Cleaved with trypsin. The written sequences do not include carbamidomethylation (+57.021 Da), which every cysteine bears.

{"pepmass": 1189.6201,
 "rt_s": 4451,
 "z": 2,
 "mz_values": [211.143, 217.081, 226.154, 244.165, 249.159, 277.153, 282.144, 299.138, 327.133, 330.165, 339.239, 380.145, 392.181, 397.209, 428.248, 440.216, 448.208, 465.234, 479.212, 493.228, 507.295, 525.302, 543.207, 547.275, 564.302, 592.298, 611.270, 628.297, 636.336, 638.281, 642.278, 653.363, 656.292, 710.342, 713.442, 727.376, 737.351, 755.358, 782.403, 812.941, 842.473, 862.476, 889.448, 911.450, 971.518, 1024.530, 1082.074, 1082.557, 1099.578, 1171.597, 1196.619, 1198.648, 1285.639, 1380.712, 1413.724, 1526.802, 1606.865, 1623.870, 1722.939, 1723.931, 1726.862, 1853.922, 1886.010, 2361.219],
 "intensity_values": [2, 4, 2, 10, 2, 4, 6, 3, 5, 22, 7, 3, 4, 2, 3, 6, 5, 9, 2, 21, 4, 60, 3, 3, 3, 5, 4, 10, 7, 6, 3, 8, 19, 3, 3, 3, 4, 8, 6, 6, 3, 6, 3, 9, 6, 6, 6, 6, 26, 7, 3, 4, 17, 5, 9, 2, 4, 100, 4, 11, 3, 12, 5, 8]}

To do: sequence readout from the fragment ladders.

The precursor at m/z 1189.6201, charge 2+, has a neutral mass of 2377.226 Da.

y ladder, read from the C-terminal end, beginning with water plus a proton (19.018):
y2 244.165: +225.147 = a gap that may be K + P (this step gives no order)
y4 428.248: +184.083 = a gap that may be P + S (this step gives no order)
y5 525.302: +97.054 = P
y6 653.363: +128.061 = Q
y7 782.403: +129.040 = E
y8 911.450: +129.047 = E
y9 1024.530: +113.080 = L/I
y10 1171.597: +147.067 = F
y11 1285.639: +114.042 = N
y12 1413.724: +128.085 = K
y14 1623.870: +210.146 = a gap that may be L/I + P (this step gives no order)
y15 1722.939: +99.069 = V
y16 1886.010: +163.071 = Y
The last y ion falls 492.22 short of MH+, which corresponds to residues left unassigned

b fragments, read from the N-terminus, starting with one proton (1.007):
b2 217.081: +216.074 = a gap that may be D + T, or E + S (this step gives no order)
b3 330.165: +113.084 = L/I
b4 493.228: +163.063 = Y
b5 656.292: +163.064 = Y
b6 755.358: +99.066 = V
b ion 1853.922: +1098.564 = residues left unassigned

Result: {216.074}LYYV{210.146}KNFLEEQP{184.083}{225.147}, incomplete where a mass is shown. L is written for L/I.

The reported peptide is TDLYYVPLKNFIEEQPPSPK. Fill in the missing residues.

216.074 Da is TD, whose residues add up to 216.075.
210.146 Da is PL, whose residues add up to 210.137.
184.083 Da is PS, whose residues add up to 184.085.
225.147 Da is PK, whose residues add up to 225.148.
The peptide's calculated mass is 2377.221 Da.

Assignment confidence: 99%
Explained peaks: internal-PL at 211.143, b2 at 217.081, y2-H2O at 226.154, y2 at 244.165, internal-LY-CO at 249.159, internal-LY at 277.153, internal-PPS at 282.144, internal-YY-CO at 299.138, internal-YY at 327.133, b3 at 330.165, internal-PLK at 339.239, internal-DLY at 392.181, y4 at 428.248, internal-LYY at 440.216, a4 at 465.234, b4 at 493.228, y5-H2O at 507.295, y5 at 525.302, a5 at 628.297, y6-NH3 at 636.336, b5-H2O at 638.281, y6 at 653.363, b5 at 656.292, b6-H2O at 737.351, b6 at 755.358, y7 at 782.403, y8 at 911.450, y9 at 1024.530, y10 at 1171.597, y11 at 1285.639, y12 at 1413.724, y14 at 1623.870, y15 at 1722.939, b15 at 1853.922, y16 at 1886.010